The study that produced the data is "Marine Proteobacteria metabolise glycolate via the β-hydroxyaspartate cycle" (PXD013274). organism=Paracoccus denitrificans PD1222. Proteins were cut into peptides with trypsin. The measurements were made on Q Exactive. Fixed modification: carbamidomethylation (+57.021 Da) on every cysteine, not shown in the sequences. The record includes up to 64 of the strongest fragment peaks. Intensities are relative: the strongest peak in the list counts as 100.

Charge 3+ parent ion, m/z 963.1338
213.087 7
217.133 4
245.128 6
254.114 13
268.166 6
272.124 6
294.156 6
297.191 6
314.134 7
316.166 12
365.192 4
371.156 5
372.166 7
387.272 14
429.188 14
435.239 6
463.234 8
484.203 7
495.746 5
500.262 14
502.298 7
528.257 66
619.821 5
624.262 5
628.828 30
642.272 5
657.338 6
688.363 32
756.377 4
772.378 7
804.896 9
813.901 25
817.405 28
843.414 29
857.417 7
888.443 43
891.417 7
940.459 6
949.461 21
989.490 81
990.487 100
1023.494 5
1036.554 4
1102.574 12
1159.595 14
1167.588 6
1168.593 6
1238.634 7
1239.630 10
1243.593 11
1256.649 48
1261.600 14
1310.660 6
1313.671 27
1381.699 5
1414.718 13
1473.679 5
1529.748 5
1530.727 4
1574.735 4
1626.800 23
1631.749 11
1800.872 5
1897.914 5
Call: YAHGVPFAFPSSPDTGPGLTAEGEDLVR
P(correct): 0.99
Modifications: none; Molecular formula: C130H191N33O42; Share of listed intensity explained: 93%; Bond coverage: 21 of 27; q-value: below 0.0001; Source protein: Dipeptidase AC, Metallo peptidase, MEROPS family M19 (Pden_1304, A1B1L5); Taxon: Paracoccus denitrificans; Precursor neutral mass: 2886.380 Da; Residues the ladder does not order: Y1-H3, P6-F7, G23-E24, L26-R28
Marked peaks:
387.272,y3
502.298,y4
688.363,y6
817.405,y7
888.443,y8
989.490,y9
1102.574,y10
1159.595,y11
1256.649,y12
628.828,y12^2+
1313.671,y13
657.338,y13^2+
1414.718,y14
1529.748,y15
1626.800,y16
813.901,y16^2+
857.417,y17^2+
1800.872,y18
1897.914,y19
949.461,y19^2+
372.166,b3
429.188,b4
528.257,b5
772.378,b7
843.414,b8
990.487,b9
495.746,b9^2+
1261.600,b12
1473.679,b14
1574.735,b15
1631.749,b16
1238.634,y12-H2O
1239.630,y12-NH3
619.821,y12-H2O^2+
756.377,y15-H2O^2+
804.896,y16-H2O^2+
940.459,y19-H2O^2+
1243.593,b12-H2O
500.262,a5
213.087,int. PD
217.133,int. PF-CO
245.128,int. PF
254.114,int. PSS-H2O
268.166,int. PGL
272.124,int. PSS
294.156,int. HGV
314.134,int. PDT
316.166,int. PFA
365.192,int. AHGV
371.156,int. PDTG
463.234,int. PFAF
484.203,int. PSSPD